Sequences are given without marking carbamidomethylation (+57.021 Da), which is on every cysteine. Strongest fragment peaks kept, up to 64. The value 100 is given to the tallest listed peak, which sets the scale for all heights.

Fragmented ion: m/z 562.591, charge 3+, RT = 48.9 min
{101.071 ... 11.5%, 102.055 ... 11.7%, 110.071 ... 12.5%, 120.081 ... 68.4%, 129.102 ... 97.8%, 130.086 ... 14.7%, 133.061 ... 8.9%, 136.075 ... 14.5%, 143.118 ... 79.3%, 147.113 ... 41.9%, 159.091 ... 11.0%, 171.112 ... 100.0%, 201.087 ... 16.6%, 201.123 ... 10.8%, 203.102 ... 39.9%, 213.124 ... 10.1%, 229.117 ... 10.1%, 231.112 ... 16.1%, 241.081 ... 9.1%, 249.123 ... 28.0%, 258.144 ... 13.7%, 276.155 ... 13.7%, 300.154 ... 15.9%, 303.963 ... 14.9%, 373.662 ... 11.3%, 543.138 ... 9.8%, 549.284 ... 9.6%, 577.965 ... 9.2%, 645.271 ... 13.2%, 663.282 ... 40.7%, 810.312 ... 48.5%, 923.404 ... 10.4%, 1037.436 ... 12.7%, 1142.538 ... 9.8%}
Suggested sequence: VAEFTTNLM[+15.9949]EEEEK (confidence 99%)
PTMs: oxidation on M9
Formula: C71H112N16O29S
Monoisotopic mass: 1684.7502 Da
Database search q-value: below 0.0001
Species: Mus musculus
Precursor neutral mass: 1684.751 Da
What each peak is: {"171.112": "b2", "129.102": "y1-18", "143.118": "a2", "120.081": "imm F", "810.312": "y6", "147.113": "y1", "663.282": "y5", "203.102": "y3^2", "249.123": "int FT", "201.087": "int AE", "231.112": "int FT-18", "300.154": "b3", "130.086": "y1-17", "276.155": "y2", "258.144": "y2-18", "645.271": "y5-18", "1037.436": "y8", "102.055": "imm E", "923.404": "y7"}

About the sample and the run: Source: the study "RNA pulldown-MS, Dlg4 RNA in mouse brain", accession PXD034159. Origin (species): Mus musculus. Proteins were digested with trypsin. MS instrument: Q Exactive HF.